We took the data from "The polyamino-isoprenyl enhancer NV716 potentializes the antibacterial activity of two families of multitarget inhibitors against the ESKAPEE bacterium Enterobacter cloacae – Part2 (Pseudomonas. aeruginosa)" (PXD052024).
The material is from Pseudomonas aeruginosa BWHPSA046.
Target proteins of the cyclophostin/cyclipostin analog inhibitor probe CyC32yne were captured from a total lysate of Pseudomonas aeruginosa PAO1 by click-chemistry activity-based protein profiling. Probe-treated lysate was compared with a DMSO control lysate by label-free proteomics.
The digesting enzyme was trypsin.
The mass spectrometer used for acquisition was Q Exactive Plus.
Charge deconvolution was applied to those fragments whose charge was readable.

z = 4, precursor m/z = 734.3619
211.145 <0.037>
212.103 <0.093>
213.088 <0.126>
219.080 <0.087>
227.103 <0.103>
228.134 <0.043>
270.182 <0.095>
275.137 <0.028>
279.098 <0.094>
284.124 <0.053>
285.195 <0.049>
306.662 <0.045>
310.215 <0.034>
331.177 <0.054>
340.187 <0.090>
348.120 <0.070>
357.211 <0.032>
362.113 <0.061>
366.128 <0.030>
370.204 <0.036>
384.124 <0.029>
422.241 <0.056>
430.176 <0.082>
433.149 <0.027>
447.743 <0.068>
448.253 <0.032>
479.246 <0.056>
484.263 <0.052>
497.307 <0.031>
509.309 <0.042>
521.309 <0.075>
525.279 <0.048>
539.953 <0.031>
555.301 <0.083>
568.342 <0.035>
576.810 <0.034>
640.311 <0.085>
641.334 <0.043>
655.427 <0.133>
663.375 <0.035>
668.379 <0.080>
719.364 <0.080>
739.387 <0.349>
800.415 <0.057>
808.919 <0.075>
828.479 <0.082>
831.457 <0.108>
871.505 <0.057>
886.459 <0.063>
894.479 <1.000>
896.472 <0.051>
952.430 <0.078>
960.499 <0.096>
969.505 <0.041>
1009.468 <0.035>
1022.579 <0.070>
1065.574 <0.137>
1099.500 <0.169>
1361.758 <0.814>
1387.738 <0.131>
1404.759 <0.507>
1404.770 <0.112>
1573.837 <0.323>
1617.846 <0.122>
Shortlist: none found
Neutral mass: 2933.418 Da